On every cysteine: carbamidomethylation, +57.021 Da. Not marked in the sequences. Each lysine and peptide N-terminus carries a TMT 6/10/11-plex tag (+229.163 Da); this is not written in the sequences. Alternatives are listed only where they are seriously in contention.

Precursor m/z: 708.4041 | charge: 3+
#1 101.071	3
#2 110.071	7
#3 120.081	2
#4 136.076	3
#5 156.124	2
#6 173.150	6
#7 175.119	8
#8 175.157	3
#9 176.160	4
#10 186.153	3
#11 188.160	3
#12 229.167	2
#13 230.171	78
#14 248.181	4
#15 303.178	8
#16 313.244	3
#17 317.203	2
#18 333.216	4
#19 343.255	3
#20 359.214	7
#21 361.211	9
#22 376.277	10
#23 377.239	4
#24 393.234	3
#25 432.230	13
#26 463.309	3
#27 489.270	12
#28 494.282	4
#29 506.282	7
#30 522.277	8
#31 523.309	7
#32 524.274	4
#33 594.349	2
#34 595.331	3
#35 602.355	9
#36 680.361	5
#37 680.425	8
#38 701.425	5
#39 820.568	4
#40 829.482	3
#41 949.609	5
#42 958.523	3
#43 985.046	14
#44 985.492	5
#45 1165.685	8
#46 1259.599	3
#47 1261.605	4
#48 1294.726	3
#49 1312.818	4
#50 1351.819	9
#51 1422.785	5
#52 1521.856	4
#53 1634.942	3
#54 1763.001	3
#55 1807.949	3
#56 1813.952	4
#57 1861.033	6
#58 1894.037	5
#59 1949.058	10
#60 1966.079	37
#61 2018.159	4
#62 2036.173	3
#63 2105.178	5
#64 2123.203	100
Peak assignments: 101.071 Imm-Q | 230.171 cleaved tag | 333.216 a1 | 361.211 b1 | 463.309 y2 | 489.270 b2 | 602.355 b3 | 701.425 b4 | 820.568 y3 | 829.482 b5 | 949.609 y4 | 958.523 b6 | 1165.685 y6 | 1294.726 y7 | 1422.785 y8 | 1521.856 y9 | 1634.942 y10 | 1763.001 y11 | 2018.159 b11 | 2123.203 precursor
Hits:
* MQLVQESEEKKS (confidence 99%)
Molecular formula: C83[13C]12H162N19[15N]3O29S
Theoretical neutral mass: 2122.1912 Da
Precursor error: -0.4 ppm
Share of listed intensity explained: 51%
Cleavages seen: 10 of 11
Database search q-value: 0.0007
Protein: Protein PIGBOS1 (PIGBOS1, A0A0B4J2F0)
Position in protein: 43-54
Species: Homo sapiens
Residues the ladder does not order: S7-E8

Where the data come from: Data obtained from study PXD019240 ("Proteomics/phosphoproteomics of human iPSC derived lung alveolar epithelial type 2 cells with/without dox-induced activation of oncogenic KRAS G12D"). Sample organism: Homo sapiens. Conditions of this sample: strain: iPSC line with NKX2-1 GFP and SFTPC tdTomato reporters; material: iPSC-derived alveolar epithelial type 2 cells; genotype: doxycycline-inducible KRAS G12D in AAVS1; extract: whole proteome; tmt mix: doxycycline vs vehicle. Protein cleavage by trypsin. The instrument in this experiment was Q Exactive HF-X. These are deconvoluted peaks, so an ion of higher charge, the precursor included, can appear at its 1+ m/z.